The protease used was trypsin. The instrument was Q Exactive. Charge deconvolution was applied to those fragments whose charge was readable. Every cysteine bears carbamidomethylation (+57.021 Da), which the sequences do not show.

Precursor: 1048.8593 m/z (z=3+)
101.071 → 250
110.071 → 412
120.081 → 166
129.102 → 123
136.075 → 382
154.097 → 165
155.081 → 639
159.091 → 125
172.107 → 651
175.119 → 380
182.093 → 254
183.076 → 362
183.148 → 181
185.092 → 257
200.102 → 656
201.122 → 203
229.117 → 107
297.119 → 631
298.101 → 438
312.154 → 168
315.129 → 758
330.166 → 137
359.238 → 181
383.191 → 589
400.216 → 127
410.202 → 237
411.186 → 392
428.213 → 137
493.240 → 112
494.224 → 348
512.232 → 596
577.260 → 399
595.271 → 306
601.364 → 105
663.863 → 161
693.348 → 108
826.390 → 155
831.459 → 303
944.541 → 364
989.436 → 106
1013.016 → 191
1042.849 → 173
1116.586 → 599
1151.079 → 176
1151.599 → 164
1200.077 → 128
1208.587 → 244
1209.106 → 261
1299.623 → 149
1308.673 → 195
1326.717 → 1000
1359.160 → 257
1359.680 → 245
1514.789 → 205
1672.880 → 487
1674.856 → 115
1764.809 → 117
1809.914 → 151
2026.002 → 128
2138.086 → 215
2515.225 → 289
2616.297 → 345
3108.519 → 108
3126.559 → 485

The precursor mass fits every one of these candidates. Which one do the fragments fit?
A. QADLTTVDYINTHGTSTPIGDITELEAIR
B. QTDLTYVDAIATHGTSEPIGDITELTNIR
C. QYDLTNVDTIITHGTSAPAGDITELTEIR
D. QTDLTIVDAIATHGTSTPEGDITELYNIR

The answer is A. Match counts for b and y ions: 22 for A, 3 for B, 1 for C and 1 for D.

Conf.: 0.99
Peak annotations: a1 (101.071) | imm. H (110.071) | imm. Y (136.075) | a2 (172.107) | y1 (175.119) | b2-18 (182.093) | b2-17 (183.076) | b2 (200.102) | int. TV (201.122) | int. DL (229.117) | b3-18 (297.119) | b3-17 (298.101) | int. DLT-18 (312.154) | b3 (315.129) | int. DLT (330.166) | y3 (359.238) | int. PIGD (383.191) | a4 (400.216) | b4-18 (410.202) | b4-17 (411.186) | b4 (428.213) | b5-17 (512.232) | y5 (601.364) | y12^2 (663.863) | b8-18 (826.390) | y7 (831.459) | y8 (944.541) | b9-18 (989.436) | y19^2 (1013.016) | parent-18^3 (1042.849) | y10 (1116.586) | y21^2 (1151.079) | y22-17^2 (1200.077) | y22^2 (1208.587) | y24^2 (1308.673) | y12 (1326.717) | y25^2 (1359.160) | y14 (1514.789) | y16 (1672.880) | y17 (1809.914) | y20 (2138.086) | y23 (2515.225) | y24 (2616.297)